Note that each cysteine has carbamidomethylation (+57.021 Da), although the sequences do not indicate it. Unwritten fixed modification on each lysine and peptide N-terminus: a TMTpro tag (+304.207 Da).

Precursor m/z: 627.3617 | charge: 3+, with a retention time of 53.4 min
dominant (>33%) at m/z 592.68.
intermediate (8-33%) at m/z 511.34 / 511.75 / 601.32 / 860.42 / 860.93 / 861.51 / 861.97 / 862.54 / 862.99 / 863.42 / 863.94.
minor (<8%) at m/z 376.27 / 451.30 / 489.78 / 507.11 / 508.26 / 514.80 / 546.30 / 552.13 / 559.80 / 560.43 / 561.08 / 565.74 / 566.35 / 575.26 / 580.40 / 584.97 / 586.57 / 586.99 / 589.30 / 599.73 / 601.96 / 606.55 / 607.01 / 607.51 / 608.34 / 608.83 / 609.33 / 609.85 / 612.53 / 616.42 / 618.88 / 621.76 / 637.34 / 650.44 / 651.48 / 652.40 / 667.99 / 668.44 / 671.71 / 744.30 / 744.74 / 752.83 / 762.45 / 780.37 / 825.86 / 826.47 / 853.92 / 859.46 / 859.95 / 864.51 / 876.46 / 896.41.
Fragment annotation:
y1: 451.30
y6++: 511.34
b1: 376.27
b3: 546.30
b6: 859.46
Peptide: AGLPTDREEVGK - 0.90
Modified residues: only the fixed ones
Formula: C69[13C]14H140N18[15N]4O26
Precursor mass error: -1.5 ppm
Source protein: Putative sugar binding secreted protein (KY5_2940, A0A291Q8S2)
Protein's organism: Streptomyces formicae
Neutral mass: 1879.063 Da

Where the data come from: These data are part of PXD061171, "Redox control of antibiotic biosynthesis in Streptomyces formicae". The sample was taken from Streptomyces formicae. Digestion protease: trypsin. Measured on Orbitrap Eclipse (CID). The fragment scans are low resolution (about ±0.5 m/z).